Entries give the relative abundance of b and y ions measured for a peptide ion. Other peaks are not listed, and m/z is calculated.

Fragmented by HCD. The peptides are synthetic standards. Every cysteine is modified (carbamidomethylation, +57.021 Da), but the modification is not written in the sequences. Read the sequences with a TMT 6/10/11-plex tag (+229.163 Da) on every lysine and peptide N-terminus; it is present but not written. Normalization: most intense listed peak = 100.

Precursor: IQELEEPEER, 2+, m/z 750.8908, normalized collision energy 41
175.119 96 y1
304.162 89 y2
343.254 54 b1
433.204 3 y3
471.313 43 b2
530.257 100 y4
600.355 83 b3
659.299 25 y5
713.440 38 b4
788.342 8 y6
842.482 52 b5
901.426 20 y7
971.525 27 b6
1030.469 9 y8
1068.578 2 b7
1158.527 13 y9
1197.620 3 b8

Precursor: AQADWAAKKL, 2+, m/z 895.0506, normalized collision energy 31
301.207 27 b1
429.266 22 b2
489.360 18 y2
500.303 19 b3
587.889 73 y6 2+
615.330 100 b4
650.874 16 b8 2+
680.921 4 y8 2+
744.951 18 y9 2+
801.409 16 b5
829.503 69 b9 2+
846.618 22 y3
872.446 17 b6
917.655 27 y4
943.484 11 b7
988.692 25 y5
1174.771 62 y6
1289.798 13 y7
1300.741 12 b8
1360.835 16 y8
1488.894 11 y9

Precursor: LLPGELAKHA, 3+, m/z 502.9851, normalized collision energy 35
227.114 70 y2
292.690 14 y3 2+
328.208 20 y4 2+
343.254 44 b1
384.750 18 y5 2+
456.338 100 b2
526.309 21 y8 2+
582.851 5 y9 2+
584.372 38 y3
610.413 33 b4
640.921 81 b8 2+
655.409 29 y4
739.455 84 b5
768.493 6 y5
852.539 11 b6
923.576 5 b7
1051.610 4 y8

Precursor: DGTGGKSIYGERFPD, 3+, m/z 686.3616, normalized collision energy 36
231.098 100 y2
345.197 61 b1
378.166 14 y3
402.219 8 b2
487.787 22 b6 2+
503.266 10 b3
531.303 34 b7 2+
534.267 29 y4
560.288 4 b4
587.845 44 b8 2+
617.309 6 b5
669.377 31 b9 2+
697.888 20 b10 2+
720.331 14 y6
720.888 5 y10 2+
749.399 9 y11 2+
762.409 35 b11 2+
777.909 7 y12 2+
856.944 33 y14 2+
883.394 13 y7
996.479 9 y8
1083.510 11 y9

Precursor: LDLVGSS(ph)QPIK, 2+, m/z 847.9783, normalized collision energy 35
343.254 28 b1
376.276 80 y1
458.281 100 b2
489.360 8 y2
571.365 53 b3
586.413 68 y3
670.434 49 b4
714.471 14 y4
727.455 24 b5
814.487 11 b6
1237.675 5 y9

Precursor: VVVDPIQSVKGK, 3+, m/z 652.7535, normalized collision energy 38
329.239 27 b1
376.276 4 y1
395.781 5 y3 2+
428.307 21 b2
433.297 14 y2
445.315 5 y4 2+
488.831 9 y5 2+
527.375 11 b3
552.861 13 y6 2+
609.403 2 y7 2+
642.402 75 b4
657.929 100 y8 2+
715.443 10 y9 2+
739.455 4 b5
762.482 4 b10 2+
764.977 8 y10 2+
790.555 8 y3
814.511 13 y11 2+
852.539 5 b6
889.624 2 y4
976.656 7 y5
980.598 2 b7
1067.630 1 b8
1104.714 4 y6
1314.851 3 y8
1429.878 2 y9

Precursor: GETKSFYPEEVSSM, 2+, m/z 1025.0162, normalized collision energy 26
150.058 1 y1
237.090 3 y2
287.192 3 b1
324.122 3 y3
416.234 6 b2
423.191 1 y4
552.233 2 y5
636.355 34 b7 2+
684.882 2 b8 2+
749.403 20 b9 2+
778.329 35 y7
813.924 68 b10 2+
863.459 100 b11 2+
874.540 4 b4
906.975 52 b12 2+
950.491 29 b13 2+
1088.460 1 y9
1108.640 8 b6
1175.493 1 y10
1271.704 22 b7

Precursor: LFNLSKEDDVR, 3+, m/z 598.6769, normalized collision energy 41
175.119 56 y1
274.187 100 y2
343.254 32 b1
389.214 21 y3
490.323 13 b2
495.775 1 y6 2+
504.241 5 y4
539.291 2 y7 2+
581.373 3 b6 2+
595.833 3 y8 2+
604.366 28 b3
633.284 3 y5
645.895 5 b7 2+
652.854 5 y9 2+
703.408 12 b8 2+
717.450 6 b4
726.388 10 y10 2+
760.922 37 b9 2+
804.482 3 b5
810.456 8 b10 2+
1077.574 2 y7
1190.658 1 y8
1304.701 2 y9

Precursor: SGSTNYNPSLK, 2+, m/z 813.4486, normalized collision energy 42
317.202 29 b1
374.224 21 b2
376.276 79 y1
461.256 34 b3
489.360 29 y2
562.303 24 b4
576.392 17 y3
673.445 100 y4
676.346 81 b5
787.488 16 y5
839.410 27 b6
950.551 7 y6
953.453 43 b7
1050.505 2 b8
1064.594 2 y7
1137.537 3 b9